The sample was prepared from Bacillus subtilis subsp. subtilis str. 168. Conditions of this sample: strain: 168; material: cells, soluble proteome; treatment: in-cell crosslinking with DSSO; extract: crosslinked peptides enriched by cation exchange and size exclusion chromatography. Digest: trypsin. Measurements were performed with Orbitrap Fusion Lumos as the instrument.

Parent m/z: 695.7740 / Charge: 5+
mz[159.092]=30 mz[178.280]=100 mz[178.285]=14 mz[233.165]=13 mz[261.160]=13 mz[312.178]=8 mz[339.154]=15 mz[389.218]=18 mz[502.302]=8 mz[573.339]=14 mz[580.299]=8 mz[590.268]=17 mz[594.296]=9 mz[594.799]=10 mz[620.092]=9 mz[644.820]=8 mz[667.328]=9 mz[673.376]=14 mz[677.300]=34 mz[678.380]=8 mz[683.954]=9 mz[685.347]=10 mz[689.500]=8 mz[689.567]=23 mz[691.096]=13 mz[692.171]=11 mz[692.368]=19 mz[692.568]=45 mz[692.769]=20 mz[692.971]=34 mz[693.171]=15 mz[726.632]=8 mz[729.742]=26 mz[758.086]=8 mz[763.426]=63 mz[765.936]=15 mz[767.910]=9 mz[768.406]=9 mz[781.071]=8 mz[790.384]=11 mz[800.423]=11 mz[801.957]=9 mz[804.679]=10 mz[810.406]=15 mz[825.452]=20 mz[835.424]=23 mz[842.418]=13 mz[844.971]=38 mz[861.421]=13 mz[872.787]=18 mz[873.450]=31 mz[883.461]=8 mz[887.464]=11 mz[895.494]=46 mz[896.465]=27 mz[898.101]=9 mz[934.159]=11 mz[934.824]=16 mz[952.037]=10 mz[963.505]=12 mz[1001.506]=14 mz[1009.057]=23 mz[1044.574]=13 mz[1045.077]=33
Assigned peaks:
765.936  y12(2+)
844.971  y14(2+) +SA
895.494  y15(2+) +T
952.037  y16(2+) +L
1009.057  y17(2+) +N
1044.574  y18(2+) +A
729.742  y19(3+) +V
763.426  y20(3+) +T
825.452  y21(3+) +W
261.160  b2 +FL
389.218  b3 +Q
502.302  b4 +L
573.339  b5 +A
887.464  b8 +AEN
1001.506  b9 +N
233.165  a2
692.171  parent-H2O(5+)
692.368  parent-NH3(5+)
159.092  Imm-W
692.568  parent-NH3(5+) iso1
692.769  parent-NH3(5+) iso2
692.971  parent-NH3(5+) iso3
Proposed peptides: {"FLQLAAENNWTVANLTSAAQYFHILRRQAK": 0.90}
Monoisotopic mass: 3473.8320 Da; Bonds covered: 14 of 29; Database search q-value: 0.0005; Source protein: 2-oxoglutarate dehydrogenase E1 component (odhA, P23129); Precursor neutral mass: 3473.834 Da; Order not shown by the fragments: F1-L2, A6-N8, S17-A18, A19-K30